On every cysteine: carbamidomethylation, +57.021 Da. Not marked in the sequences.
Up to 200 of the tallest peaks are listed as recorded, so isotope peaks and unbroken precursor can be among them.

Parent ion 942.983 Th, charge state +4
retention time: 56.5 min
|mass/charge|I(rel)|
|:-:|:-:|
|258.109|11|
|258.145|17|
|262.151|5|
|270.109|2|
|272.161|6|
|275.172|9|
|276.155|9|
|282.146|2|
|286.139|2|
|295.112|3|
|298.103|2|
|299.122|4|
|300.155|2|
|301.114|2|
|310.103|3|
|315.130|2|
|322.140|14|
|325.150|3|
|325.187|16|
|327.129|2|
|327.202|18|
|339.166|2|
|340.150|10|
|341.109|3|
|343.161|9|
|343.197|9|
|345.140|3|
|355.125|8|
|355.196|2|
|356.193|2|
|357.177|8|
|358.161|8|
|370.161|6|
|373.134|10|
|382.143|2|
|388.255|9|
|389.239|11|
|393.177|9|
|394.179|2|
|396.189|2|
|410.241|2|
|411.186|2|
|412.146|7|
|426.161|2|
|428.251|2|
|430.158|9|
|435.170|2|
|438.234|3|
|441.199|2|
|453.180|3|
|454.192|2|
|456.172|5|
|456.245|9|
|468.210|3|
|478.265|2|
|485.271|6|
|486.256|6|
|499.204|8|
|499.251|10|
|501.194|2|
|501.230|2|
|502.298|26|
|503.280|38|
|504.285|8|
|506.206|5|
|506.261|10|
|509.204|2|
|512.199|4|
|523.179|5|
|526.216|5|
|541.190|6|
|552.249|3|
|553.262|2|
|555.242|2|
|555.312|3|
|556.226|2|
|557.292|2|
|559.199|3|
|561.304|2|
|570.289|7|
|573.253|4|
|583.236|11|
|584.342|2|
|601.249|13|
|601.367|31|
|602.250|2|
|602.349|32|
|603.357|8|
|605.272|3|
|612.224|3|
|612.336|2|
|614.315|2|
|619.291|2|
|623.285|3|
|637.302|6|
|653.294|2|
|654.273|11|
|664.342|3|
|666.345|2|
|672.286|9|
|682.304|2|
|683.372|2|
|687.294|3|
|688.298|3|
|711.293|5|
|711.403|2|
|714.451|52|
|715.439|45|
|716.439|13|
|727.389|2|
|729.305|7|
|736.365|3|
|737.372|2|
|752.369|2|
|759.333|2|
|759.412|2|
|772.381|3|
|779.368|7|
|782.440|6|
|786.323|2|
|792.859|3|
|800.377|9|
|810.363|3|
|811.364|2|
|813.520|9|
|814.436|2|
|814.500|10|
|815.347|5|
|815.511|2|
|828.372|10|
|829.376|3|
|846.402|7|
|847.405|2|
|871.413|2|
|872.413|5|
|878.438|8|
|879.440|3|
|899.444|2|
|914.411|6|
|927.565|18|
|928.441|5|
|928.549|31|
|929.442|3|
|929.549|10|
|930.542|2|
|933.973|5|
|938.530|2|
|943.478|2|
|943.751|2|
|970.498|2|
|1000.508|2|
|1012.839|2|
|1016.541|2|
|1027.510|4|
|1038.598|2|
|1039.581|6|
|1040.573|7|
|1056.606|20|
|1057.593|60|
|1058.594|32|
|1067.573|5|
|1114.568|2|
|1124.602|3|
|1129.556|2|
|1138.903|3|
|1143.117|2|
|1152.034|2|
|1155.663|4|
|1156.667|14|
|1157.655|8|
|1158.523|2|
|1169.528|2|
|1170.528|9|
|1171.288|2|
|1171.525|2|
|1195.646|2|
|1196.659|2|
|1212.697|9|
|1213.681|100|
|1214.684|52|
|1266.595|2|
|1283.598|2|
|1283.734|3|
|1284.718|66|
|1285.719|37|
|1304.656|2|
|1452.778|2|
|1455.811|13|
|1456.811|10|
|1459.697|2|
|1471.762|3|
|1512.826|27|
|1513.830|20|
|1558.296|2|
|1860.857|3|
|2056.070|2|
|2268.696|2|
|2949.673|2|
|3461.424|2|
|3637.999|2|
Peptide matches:
1. AISAYMVDTGDTELTVLKSGAEGSSEVENVIVNLQK with an M+1 precursor [70%]
2. AISAYMVDTGDTELTVLKSGAEGSSEVEN[+0.9840]VIVNLQK [10%]
From protein: Prepilin-type N-terminal cleavage/methylation domain-containing protein (Cthe_1104, A3DEF7)
Location: 56-91
Precursor neutral mass: 3767.903 Da (M+1 peak)
Fragment annotation for the first candidate:
- int. GAE, 258.109
- y(2)-NH3, 258.145
- b(3), 272.161
- y(2), 275.172
- int. GAEG, 315.130
- int. SAY, 322.140
- int. VEN-H2O, 325.150
- b(4)-H2O, 325.187
- int. NVI, 327.202
- int. EVE-H2O, 340.150
- int. VEN, 343.161
- b(4), 343.197
- int. SGAE, 345.140
- int. NLQ, 356.193
- int. EVE, 358.161
- y(3), 388.255
- int. YMV, 394.179
- int. SAYM, 453.180
- int. ENVI, 456.245
- a(5), 478.265
- y(4)-NH3, 485.271
- y(4), 502.298
- b(5), 506.261
- int. YMVD, 509.204
- y(5)-NH3, 584.342
- y(5), 601.367
- b(6)-H2O, 619.291
- b(6), 637.302
- y(6), 714.451
- b(7), 736.365
- b(7) isotope, 737.372
- y(7), 813.520
- y(17)-NH3++, 878.438
- y(8), 927.565
- y(9)-H2O, 1038.598
- y(9)-NH3, 1039.581
- y(9), 1056.606
- y(10), 1155.663
- y(10) isotope, 1156.667
- y(11), 1284.718
- y(11) isotope, 1285.719

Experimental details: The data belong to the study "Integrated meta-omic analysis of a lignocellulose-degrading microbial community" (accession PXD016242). A cellulose-degrading, methane-producing microbial consortium (SEM1b) enriched from a biogas reactor was grown on spruce cellulose and sampled over its life cycle at eight time points in triplicate flasks. Metaproteomics, with metatranscriptomics and metabolomics, was used to estimate absolute protein and RNA levels and protein-to-RNA ratios per population over time. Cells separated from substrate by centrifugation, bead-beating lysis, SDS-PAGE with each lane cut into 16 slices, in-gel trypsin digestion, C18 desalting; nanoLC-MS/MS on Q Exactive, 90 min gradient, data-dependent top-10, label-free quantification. Cleavage enzyme: trypsin. Which instrument and fragmentation? Q Exactive and HCD.